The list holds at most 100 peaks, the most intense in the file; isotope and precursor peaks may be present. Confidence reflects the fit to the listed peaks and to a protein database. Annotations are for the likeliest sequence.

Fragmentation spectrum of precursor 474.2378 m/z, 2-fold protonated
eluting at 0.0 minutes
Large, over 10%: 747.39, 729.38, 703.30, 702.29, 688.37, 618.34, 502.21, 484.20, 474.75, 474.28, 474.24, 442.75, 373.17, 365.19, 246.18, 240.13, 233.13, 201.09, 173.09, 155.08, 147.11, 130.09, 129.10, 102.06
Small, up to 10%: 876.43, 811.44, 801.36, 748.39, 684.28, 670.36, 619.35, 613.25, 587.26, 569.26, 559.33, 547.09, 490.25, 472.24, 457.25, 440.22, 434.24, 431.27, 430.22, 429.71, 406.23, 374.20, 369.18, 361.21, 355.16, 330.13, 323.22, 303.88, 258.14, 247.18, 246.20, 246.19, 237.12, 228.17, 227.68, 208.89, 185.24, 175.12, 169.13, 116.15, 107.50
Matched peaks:
- y1 +K, 147.11
- y2 +V, 246.18
- y3 +D, 361.21
- y4 +E, 490.25
- y5 +K, 618.34
- y6 +E, 747.39
- y6++, 374.20
- y7 +E, 876.43
- b2 +AE, 201.09
- b3 +E, 330.13
- b5 +KE, 587.26
- b6 +D, 702.29
- b7 +V, 801.36
- y1-H2O, 129.10
- y1-NH3, 130.09
- y2-H2O, 228.17
- y4-H2O, 472.24
- y6-H2O, 729.38
- y6-H2O++, 365.19
- y7-H2O++, 429.71
- b5-H2O, 569.26
- a2, 173.09
- p++, 474.24
- internal-EK-H2O, 240.13
- internal-EK, 258.14
- internal-KED-H2O, 355.16
- internal-KED, 373.17
- internal-EKED, 502.21
- imm. E, 102.06
- y2 iso1, 247.18
- y7-H2O++ iso1, 430.22
- y5 iso1, 619.35
- b6 iso1, 703.30
- y6 iso1, 748.39
Putative peptide: AEEKEDVK
Certainty: almost certain, 99%
Formula: C39H66N10O17
Monoisotopic mass: 946.4607 Da
Matched intensity: 73%
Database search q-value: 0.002
Measured neutral mass: 946.461 Da
Cleavage: one end was not made by the enzyme
Order not shown by the fragments: none

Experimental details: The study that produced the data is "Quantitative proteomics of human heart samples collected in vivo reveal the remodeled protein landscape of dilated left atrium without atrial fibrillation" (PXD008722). Taxonomy: Homo sapiens. The peptides come from proteins digested with trypsin. The spectra come from Q Exactive, and fragmentation was by HCD.